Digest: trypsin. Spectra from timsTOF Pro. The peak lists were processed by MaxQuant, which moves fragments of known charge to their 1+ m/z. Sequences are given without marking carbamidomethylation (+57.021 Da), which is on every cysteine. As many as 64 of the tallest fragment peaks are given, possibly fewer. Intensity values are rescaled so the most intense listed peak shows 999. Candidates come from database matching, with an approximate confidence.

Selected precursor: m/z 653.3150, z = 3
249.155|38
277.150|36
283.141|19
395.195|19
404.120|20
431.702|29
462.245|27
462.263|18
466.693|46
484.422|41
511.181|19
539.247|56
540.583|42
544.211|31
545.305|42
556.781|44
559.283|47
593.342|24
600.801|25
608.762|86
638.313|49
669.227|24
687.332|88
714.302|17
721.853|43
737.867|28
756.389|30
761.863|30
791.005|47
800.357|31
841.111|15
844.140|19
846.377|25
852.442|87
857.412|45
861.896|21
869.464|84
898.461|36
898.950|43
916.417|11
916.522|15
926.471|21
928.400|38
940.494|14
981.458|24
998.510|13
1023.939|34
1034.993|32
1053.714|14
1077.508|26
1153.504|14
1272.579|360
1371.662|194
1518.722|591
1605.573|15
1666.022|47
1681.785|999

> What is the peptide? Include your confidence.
{"YLYFVCNEPGRPWTR": "99%"}

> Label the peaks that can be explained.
{"a2": 249.155, "b2": 277.150, "int. CNE": 404.120, "y3": 462.245, "y9 2+": 556.781, "b6": 846.377, "y7-NH3": 852.442, "y7": 869.464, "y8": 998.510, "y10": 1272.579, "y11": 1371.662, "y12": 1518.722, "y13": 1681.785}

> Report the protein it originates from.
Radial spoke head protein 6 homolog A (Rsph6a, Q8CDR2), residues 417 to 431.

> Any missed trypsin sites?
No missed cleavages.